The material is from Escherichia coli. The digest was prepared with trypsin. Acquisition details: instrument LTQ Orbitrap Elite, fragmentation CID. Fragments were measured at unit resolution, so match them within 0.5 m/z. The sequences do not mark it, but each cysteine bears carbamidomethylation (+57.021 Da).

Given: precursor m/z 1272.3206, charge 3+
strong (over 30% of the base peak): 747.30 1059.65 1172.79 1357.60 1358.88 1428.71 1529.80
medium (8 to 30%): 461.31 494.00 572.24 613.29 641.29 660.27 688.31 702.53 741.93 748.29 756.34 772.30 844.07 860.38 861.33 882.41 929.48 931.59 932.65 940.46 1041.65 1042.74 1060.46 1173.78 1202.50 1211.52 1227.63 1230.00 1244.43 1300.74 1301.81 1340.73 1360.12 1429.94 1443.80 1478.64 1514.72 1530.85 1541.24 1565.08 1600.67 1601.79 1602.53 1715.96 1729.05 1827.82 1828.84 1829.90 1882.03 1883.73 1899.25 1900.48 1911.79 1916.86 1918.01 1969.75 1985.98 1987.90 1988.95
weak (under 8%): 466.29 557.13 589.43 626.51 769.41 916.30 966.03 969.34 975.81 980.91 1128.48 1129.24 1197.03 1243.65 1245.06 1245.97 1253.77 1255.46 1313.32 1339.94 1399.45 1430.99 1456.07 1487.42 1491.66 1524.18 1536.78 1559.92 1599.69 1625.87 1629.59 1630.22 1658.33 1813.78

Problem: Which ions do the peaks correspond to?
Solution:
461.31,y5
589.43,y6
660.27,y7
747.30,y8
931.59,y10
466.29,y10 2+
1059.65,y11
1172.79,y12
1243.65,y13
1300.74,y14
1357.60,y15
1428.71,y16
1529.80,y17
1600.67,y18
1715.96,y19
1916.86,y21
1987.90,y22
1129.24,y25 2+
688.31,b6
1202.50,b11
1443.80,b13
1629.59,b15
1827.82,b17
1985.98,b19
1230.00,b24 2+
572.24,y6-NH3
1340.73,y15-NH3
557.13,b5-H2O
772.30,b7-NH3
860.38,y9 or b8
1041.65,b20-H2O 2+ or y11-H2O
1478.64,y31 2+ or b30 2+
748.29,y8 iso1
932.65,y10 iso1
1060.46,y11 iso1
1173.78,y12 iso1
1301.81,y14 iso1
1530.85,y17 iso1
1601.79,y18 iso1
1828.84,b17 iso1
1918.01,y21 iso1

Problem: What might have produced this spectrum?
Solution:
1. IM[+15.9949]ENALTANNNKIDAVVASNDATAGGAIQALSAQGLSGK, 99%

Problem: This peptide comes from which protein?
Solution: D-xylose-binding periplasmic protein (xylF, P37387), residues 200 to 238.

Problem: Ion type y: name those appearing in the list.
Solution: y5, y6, y7, y8, y10, y11, y12, y13, y14, y15, y16, y17, y18, y19, y21, y22 and y25.